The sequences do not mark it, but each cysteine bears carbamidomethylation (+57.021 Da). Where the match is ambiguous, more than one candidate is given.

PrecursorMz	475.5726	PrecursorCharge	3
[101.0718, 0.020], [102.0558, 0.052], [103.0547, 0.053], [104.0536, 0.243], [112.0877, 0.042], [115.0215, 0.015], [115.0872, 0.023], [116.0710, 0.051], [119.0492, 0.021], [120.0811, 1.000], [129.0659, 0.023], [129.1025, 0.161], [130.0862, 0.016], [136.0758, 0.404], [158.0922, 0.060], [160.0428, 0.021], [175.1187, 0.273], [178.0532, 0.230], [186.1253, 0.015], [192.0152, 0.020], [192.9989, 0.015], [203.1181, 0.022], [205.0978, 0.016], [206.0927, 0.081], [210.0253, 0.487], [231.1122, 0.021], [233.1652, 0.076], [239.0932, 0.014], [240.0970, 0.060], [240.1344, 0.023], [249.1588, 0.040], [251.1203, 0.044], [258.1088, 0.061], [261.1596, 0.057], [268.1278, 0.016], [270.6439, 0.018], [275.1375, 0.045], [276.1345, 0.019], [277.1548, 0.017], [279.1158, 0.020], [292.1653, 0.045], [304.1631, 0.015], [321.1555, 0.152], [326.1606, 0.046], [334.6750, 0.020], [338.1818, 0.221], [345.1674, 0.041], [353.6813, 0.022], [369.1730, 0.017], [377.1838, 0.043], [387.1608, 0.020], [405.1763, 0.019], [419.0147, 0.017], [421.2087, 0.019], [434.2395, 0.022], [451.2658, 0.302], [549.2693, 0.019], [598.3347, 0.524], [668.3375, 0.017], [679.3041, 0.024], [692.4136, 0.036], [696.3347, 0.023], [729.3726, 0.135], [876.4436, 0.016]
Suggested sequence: YKEQFMFLYR
Assignment confidence: firm
Mods: none; Elemental formula: C69H97N15O16S; Error: +0.1 ppm; Explained intensity: 71%; Bond coverage: 8 of 9; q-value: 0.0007; Residues whose order the peaks leave open: Y1-K2
Fragment ions: 175.1187 = y1; 338.1818 = y2; 451.2658 = y3; 598.3347 = y4; 729.3726 = y5; 876.4436 = y6; 292.1653 = b2; 421.2087 = b3; 549.2693 = b4; 275.1375 = b4++; 696.3347 = b5; 158.0922 = y1-NH3; 321.1555 = y2-NH3; 434.2395 = y3-NH3; 679.3041 = b5-NH3; 668.3375 = a5; 233.1652 = int(FL-CO); 240.0970 = int(EQ-H2O); 249.1588 = int(LY-CO); 251.1203 = int(FM-CO); 258.1088 = int(EQ); 261.1596 = int(FL); 276.1345 = int(QF); 277.1548 = int(LY); 279.1158 = int(FM); 405.1763 = int(EQF); 101.0718 = imm. Q; 102.0558 = imm. E; 104.0536 = imm. M; 112.0877 = imm. R-NH3; 120.0811 = imm. F; 136.0758 = imm. Y

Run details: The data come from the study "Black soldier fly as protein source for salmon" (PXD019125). Sample species: Salmo salar. The sample: material: skin mucus; time: 7 weeks of feeding. Digest: trypsin. These are HCD spectra acquired on Q Exactive.